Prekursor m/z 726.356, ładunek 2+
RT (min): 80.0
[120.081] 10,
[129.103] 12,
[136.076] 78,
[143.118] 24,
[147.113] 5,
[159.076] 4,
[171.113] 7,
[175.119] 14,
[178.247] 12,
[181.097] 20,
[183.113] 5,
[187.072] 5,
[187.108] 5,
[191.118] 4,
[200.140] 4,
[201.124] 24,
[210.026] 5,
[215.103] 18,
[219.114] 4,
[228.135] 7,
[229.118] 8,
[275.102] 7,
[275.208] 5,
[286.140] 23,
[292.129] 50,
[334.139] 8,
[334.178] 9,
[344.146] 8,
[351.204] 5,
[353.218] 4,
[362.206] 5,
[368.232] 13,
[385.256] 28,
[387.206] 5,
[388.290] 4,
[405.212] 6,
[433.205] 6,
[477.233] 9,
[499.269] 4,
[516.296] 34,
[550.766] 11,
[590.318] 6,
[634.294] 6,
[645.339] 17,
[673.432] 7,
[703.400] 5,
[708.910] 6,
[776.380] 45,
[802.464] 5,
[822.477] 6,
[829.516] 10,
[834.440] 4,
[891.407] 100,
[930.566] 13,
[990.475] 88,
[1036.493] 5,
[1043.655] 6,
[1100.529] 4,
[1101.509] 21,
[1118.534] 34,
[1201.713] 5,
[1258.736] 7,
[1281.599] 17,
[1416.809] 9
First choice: GIYQVDMEMPIR, 0.99
Matched intensity: 65%
Bond coverage: 9 of 11
Measured neutral mass: 1450.697 Da
Order not fixed by the main ion series: G1-I2, P10-I11
Annotated peaks:
- imm(Y), 136.08
- a2, 143.12
- b2, 171.11
- y1, 175.12
- QV-CO internal, 200.14
- QV internal, 228.14
- YQ internal, 292.13
- b3, 334.18
- y3-NH3, 368.23
- y3, 385.26
- IYQ internal, 405.21
- y4-NH3, 499.27
- y4, 516.30
- y9-H2O^2+, 550.77
- y5, 645.34
- y6, 776.38
- y7, 891.41
- y8, 990.48
- y9-H2O, 1100.53
- y9-NH3, 1101.51
- y9, 1118.53
- y10, 1281.60
Likely interfering peptide: VDAFVAGVGTGGTLTGVGEVLKK, 3+, precursor 725.74. Ions: y1 147.11, b2 215.10, y2 275.21, b3 286.14, y3 388.29, y8 829.52, y9 930.57, y12 1201.71, y13 1258.74, y15 1416.81

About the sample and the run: Species: Moorella thermoacetica ATCC 39073. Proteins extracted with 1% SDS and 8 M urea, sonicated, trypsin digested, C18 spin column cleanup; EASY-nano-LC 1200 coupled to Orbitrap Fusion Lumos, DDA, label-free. The sample: strain: ATCC 39073. Digestion was done with trypsin. Instrument and fragmentation method: Orbitrap Fusion Lumos, HCD.